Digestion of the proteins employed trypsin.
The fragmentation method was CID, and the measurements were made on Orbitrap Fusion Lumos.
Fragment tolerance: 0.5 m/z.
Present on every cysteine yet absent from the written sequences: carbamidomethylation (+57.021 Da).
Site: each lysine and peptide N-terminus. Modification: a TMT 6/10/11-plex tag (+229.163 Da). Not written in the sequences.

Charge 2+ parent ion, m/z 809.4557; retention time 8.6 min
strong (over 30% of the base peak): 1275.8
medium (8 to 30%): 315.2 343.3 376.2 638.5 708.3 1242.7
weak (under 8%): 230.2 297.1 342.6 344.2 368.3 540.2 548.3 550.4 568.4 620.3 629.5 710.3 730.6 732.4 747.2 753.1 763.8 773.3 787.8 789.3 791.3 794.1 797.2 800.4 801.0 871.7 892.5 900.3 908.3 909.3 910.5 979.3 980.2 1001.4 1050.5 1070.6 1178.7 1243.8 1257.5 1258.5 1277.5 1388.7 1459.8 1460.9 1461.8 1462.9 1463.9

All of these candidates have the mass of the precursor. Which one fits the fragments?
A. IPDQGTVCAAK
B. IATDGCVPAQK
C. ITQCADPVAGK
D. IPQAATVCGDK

IPQAATVCGDK, listed as D. For the b and y ions, the match counts are 6 for A, 5 for B, 6 for C and 15 for D.

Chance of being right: 99%
Ions assigned: 315.2 [a1] | 343.3 [b1] | 376.2 [y1] | 548.3 [y3] | 550.4 [b3-H2O] | 568.4 [b3] | 638.5 [y10²⁺] | 708.3 [y4] | 710.3 [b5] | 800.4 [precursor-H2O²⁺] | 908.3 [y6] | 909.3 [y6 13C] | 910.5 [b7] | 979.3 [y7] | 980.2 [y7 13C] | 1050.5 [y8] | 1070.6 [b8] | 1242.7 [b10] | 1243.8 [b10 13C] | 1257.5 [y10-H2O] | 1275.8 [y10]